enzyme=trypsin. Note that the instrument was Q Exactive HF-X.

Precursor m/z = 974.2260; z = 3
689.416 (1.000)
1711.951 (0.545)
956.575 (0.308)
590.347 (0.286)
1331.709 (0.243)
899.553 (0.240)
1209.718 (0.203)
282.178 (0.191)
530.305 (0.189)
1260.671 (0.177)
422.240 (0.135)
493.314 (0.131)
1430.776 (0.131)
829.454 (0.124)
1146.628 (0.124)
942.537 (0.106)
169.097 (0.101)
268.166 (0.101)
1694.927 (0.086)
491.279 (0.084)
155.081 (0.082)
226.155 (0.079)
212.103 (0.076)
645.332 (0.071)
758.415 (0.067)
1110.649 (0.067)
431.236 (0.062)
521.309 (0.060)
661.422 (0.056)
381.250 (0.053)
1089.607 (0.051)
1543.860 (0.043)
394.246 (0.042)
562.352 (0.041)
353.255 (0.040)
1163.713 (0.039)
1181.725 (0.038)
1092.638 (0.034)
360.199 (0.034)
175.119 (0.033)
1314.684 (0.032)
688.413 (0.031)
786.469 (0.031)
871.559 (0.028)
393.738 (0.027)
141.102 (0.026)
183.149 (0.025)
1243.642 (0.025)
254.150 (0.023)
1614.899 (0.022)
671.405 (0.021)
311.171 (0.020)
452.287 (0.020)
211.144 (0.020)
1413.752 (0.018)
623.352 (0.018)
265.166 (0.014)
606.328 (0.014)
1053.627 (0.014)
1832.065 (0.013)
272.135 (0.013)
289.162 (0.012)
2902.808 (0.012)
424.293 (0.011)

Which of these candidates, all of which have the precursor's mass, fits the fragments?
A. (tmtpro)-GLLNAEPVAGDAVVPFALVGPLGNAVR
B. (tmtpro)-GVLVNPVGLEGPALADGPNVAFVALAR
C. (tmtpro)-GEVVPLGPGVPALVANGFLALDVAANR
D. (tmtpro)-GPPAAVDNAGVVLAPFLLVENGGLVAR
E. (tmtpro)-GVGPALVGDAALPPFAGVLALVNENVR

Answer: C, (tmtpro)-GEVVPLGPGVPALVANGFLALDVAANR. Matched fragment ions of the b and y series: 2 for A, 1 for B, 27 for C, 1 for D and 2 for E.

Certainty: secure, 99%
Peak labels: 175.119 -> y1 +R, 289.162 -> y2 +N, 360.199 -> y3 +A, 431.236 -> y4 +A, 530.305 -> y5 +V, 645.332 -> y6 +D, 758.415 -> y7 +L, 829.454 -> y8 +A, 942.537 -> y9 +L, 1089.607 -> y10 +F, 1146.628 -> y11 +G, 1260.671 -> y12 +N, 1331.709 -> y13 +A, 1430.776 -> y14 +V, 1543.860 -> y15 +L, 1614.899 -> y16 +A, 1711.951 -> y17 +P, 491.279 -> b2 +(tmtpro)-GE, 590.347 -> b3 +V, 689.416 -> b4 +V, 786.469 -> b5 +P, 899.553 -> b6 +L, 956.575 -> b7 +G, 1053.627 -> b8 +P, 1110.649 -> b9 +G, 1209.718 -> b10 +V, 1832.065 -> b17, 272.135 -> y2-NH3, 1243.642 -> y12-NH3, 1314.684 -> y13-NH3, 1413.752 -> y14-NH3, 1694.927 -> y17-NH3, 671.405 -> b4-H2O, 1092.638 -> b9-H2O, 562.352 -> a3, 661.422 -> a4, 871.559 -> a6, 1181.725 -> a10, 141.102 -> internal PA-CO, 155.081 -> internal GP, 169.097 -> internal PA, 183.149 -> internal PL-CO, 211.144 -> internal PL, 212.103 -> internal GPG, 254.150 -> internal PGV, 268.166 -> internal PLG, 311.171 -> internal GPGV, 381.250 -> internal VPAL, 422.240 -> internal PLGPG, 452.287 -> internal PALVA, 521.309 -> internal PLGPGV